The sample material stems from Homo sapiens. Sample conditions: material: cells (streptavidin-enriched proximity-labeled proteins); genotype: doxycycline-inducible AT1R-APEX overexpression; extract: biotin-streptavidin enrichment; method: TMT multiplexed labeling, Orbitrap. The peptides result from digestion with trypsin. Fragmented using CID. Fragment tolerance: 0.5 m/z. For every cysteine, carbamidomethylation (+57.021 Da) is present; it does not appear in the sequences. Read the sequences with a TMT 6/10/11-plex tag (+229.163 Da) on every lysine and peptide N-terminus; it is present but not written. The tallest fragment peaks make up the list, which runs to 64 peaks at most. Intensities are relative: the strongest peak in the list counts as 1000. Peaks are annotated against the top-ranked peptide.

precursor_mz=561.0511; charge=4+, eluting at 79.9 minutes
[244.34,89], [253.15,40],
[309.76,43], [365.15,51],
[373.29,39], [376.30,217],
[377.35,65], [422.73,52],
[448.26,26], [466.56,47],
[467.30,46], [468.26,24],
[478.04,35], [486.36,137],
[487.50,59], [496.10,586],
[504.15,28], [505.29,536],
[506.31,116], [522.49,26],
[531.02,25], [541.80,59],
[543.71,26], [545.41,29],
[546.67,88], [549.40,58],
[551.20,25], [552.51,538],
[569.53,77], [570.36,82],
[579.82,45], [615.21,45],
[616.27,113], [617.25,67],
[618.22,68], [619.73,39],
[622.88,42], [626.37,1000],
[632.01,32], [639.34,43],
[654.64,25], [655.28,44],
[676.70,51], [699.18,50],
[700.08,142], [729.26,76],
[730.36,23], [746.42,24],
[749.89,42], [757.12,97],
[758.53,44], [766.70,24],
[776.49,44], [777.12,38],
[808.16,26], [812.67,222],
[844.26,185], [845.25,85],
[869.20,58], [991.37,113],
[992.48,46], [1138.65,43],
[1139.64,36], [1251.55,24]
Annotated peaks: {"y(1)": 376.30, "y(1) 13C": 377.35, "b(7)++ or y(7)++": 496.10, "y(2)": 505.29, "y(2) 13C": 506.31, "y(8)++": 552.51, "b(4)": 616.27, "y(3)": 618.22, "y(10)++": 699.18, "b(5)": 729.26, "b(5) 13C": 730.36, "y(11)++": 757.12, "b(13)++": 812.67, "b(6)": 844.26, "b(6) 13C": 845.25, "b(7)": 991.37, "b(7) 13C": 992.48, "b(8)": 1138.65, "b(8) 13C": 1139.64, "b(9)": 1251.55}
Candidate: GVDDLDFFIGDEAIEK, probability 99%
Modifications: only the fixed ones
Elemental formula: C96[13C]8H159N19[15N]2O33
Monoisotopic mass: 2240.1618 Da
From protein: Actin-related protein 3 (ACTR3, P61158)
Location: 54-69
Stretches of unproven order: G1-D4, G10-A13